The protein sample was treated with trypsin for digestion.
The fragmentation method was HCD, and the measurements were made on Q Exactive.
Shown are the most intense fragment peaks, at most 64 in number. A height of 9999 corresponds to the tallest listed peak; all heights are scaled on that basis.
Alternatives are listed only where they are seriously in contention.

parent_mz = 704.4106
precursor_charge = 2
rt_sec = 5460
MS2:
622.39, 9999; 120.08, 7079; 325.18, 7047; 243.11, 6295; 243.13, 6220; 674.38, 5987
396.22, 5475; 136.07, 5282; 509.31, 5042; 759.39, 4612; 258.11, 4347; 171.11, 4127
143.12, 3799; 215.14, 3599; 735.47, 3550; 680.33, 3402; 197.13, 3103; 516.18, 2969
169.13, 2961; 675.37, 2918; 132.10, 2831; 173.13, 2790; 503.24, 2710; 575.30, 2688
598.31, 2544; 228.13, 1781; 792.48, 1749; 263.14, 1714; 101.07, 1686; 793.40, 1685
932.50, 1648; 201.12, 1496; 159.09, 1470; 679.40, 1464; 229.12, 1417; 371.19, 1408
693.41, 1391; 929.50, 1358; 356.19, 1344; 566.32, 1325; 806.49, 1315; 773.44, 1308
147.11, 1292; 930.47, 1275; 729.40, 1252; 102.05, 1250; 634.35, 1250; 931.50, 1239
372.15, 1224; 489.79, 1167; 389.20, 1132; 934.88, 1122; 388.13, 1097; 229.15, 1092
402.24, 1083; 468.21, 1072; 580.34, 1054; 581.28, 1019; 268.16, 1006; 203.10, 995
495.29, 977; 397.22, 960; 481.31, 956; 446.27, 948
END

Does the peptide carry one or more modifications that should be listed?
Modifications to report: none.

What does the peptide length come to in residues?
Residue count: 13.

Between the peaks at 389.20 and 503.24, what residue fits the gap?
Spacing 114.04 -> asparagine (N), residue mass 114.04.

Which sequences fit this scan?
1) AVPVQALLLNQEL (prob. 0.99)

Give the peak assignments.
132.10: y(1); 389.20: y(3); 503.24: y(4); 729.40: y(6); 171.11: b(2); 268.16: b(3); 495.29: b(5); 566.32: b(6); 679.40: b(7); 792.48: b(8); 243.13: y(2)-H2O; 371.19: y(3)-H2O; 598.31: y(5)-H2O; 143.12: a(2); 101.07: immonium Q; 102.05: immonium E

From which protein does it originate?
Beta-casein (CSN2, P05814), residues 190 to 202.